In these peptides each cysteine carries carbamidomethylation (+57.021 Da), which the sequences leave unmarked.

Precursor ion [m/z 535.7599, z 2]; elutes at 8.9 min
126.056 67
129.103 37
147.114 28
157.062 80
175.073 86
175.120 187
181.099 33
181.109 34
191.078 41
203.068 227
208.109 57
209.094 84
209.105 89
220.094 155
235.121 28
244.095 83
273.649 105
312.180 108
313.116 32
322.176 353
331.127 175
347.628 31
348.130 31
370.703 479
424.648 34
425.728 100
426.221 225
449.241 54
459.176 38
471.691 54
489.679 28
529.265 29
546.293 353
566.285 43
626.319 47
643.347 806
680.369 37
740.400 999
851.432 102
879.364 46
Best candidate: SDQPPPHHR (99%)
Molecular formula: C45H67N17O14
Mass error: -0.1 ppm
Protein match: Ankyrin repeat domain-containing protein 17 isoform X1 (LOC113496677, A0A7E5VUF2)
Precursor neutral mass: 1069.505 Da
Order not fixed by the main ion series: S1-D2
Peak identities: a(2)+ = 175.073; y(1)+ = 175.120; b(2)+ = 203.068; internal PH = 235.121; internal DQ = 244.095; y(4)++ = 273.649; y(2)+ = 312.180; b(3)-H2O+ = 313.116; y(5)++ = 322.176; b(3)+ = 331.127; y(6)++ = 370.703; y(7)-NH3++ = 426.221; y(3)+ = 449.241; y(4)-NH3+ = 529.265; y(4)+ = 546.293; internal PPPHH = 566.285; y(5)-NH3+ = 626.319; y(5)+ = 643.347; y(6)+ = 740.400; y(7)-NH3+ = 851.432

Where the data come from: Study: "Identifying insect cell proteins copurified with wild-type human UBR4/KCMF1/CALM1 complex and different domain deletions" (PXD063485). Sample from Trichoplusia ni. Sample details: strain: High Five cells; material: purified recombinant human UBR4/KCMF1/CALM1 complex with copurified insect proteins; extract: HisTrap affinity and size-exclusion purification. The peptides result from digestion with trypsin. Mass spectrometer Orbitrap Exploris 480, fragmentation HCD.